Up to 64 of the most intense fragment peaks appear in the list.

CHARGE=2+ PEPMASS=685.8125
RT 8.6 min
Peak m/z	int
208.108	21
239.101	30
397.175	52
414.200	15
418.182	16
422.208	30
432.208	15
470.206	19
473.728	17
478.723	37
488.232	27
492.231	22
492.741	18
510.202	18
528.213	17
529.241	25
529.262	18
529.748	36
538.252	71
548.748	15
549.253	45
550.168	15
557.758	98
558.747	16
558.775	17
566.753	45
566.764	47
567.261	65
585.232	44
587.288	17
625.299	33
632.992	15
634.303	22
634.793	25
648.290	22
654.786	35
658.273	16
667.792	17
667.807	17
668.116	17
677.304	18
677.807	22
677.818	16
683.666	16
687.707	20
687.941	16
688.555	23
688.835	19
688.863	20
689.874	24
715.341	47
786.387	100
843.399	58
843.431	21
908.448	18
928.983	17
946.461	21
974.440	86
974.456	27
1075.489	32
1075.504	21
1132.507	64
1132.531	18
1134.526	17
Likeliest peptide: TNRGASQAGMTGYG [0.99]
Mods: none; Calculated mass: 1369.6045 Da; Bond coverage: 8 of 13; Species: Mus musculus; Observed mass: 1369.610 Da
Annotation: 239.101 [y2]; 397.175 [y4]; 528.213 [y5]; 585.232 [y6]; 587.288 [b6]; 715.341 [b7]; 786.387 [b8]; 843.399 [b9]; 422.208 [b9++]; 974.440 [b10]; 1075.489 [b11]; 538.252 [b11++]; 1132.507 [b12]; 566.764 [b12++]; 648.290 [b13++]; 510.202 [y5-H2O]; 478.723 [b10-H2O++]; 529.241 [b11-H2O++]; 529.748 [b11-NH3++]; 557.758 [b12-H2O++]; 677.304 [precursor-NH3++]; 567.261 [b12++ isotope]; 677.807 [precursor-NH3++ isotope]

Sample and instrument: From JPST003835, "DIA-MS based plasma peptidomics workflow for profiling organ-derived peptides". Taxon: Mus musculus. Recorded for this sample: material: kidney; extract: endogenous peptide extract. Sample preparation did not include digestion with a protease. The instrument used was timsTOF HT.